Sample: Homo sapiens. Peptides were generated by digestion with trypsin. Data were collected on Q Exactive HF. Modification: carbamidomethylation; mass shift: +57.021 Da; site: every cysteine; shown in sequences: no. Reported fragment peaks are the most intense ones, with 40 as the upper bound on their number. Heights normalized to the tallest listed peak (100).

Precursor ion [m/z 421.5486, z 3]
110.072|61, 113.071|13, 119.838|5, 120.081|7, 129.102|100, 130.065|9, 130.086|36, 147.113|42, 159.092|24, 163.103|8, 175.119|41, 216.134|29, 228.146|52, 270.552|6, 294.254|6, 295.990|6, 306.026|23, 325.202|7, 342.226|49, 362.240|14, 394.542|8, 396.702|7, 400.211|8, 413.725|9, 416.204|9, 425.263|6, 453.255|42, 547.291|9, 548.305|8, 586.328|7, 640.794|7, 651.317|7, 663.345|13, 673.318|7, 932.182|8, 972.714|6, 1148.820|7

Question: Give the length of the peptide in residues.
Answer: 10 residues.

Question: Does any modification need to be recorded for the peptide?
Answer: Yes, modified as follows: oxidation on M5.

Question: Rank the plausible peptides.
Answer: RAPQM[+15.9949]DWSKK
Confidence in the match: 0.99

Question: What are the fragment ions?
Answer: 129.102 [y1-H2O], 228.146 [b2], 147.113 [y1], 453.255 [b4], 130.086 [y1-NH3], 159.092 [imm(W)], 362.240 [y3], 663.345 [y5], 163.103 [b3++], 325.202 [b3], 651.317 [b6-CH4SO], 425.263 [a4]

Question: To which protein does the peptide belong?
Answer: Na(+)/H(+) exchange regulatory cofactor NHE-RF1 (NHERF1, O14745), residues 342 to 351.

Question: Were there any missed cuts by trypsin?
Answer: 2, on the C-terminal side of R1 and K9.

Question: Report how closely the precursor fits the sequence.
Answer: Calculated m/z 421.5485 implies an error of +0.2 ppm.